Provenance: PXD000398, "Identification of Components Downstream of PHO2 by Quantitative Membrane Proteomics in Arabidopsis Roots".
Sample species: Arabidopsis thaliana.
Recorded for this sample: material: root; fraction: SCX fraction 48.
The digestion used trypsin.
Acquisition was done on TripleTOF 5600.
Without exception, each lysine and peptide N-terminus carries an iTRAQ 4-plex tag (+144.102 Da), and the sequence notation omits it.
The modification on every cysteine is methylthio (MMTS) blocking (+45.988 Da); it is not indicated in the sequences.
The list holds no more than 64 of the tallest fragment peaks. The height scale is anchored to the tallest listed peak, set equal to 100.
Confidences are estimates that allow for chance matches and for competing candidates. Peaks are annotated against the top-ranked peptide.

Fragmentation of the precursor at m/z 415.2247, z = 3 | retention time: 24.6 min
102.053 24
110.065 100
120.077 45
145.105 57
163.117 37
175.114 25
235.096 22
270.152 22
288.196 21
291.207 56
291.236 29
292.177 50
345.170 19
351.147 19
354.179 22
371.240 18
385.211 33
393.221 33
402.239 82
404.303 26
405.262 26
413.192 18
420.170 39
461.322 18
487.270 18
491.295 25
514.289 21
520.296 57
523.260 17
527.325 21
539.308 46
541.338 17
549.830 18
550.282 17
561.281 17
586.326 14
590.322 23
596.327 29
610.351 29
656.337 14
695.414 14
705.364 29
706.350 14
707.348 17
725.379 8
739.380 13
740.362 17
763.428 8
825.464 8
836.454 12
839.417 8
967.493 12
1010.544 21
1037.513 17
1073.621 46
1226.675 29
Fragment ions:
  270.152 y4++
  292.177 b1+
  354.179 y6-NH3++
  402.239 y3+
  405.262 b2+
  520.296 b3+
  539.308 y4+
  596.327 y5+
  705.364 b5+
  707.348 y6-NH3+
  839.417 y7+
First choice: FIDQGHNLR 0.99
Mods: only the fixed ones
Precursor error: -5.5 ppm
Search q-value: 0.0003
Measured neutral mass: 1242.652 Da
Residues whose order the peaks leave open: N7-R9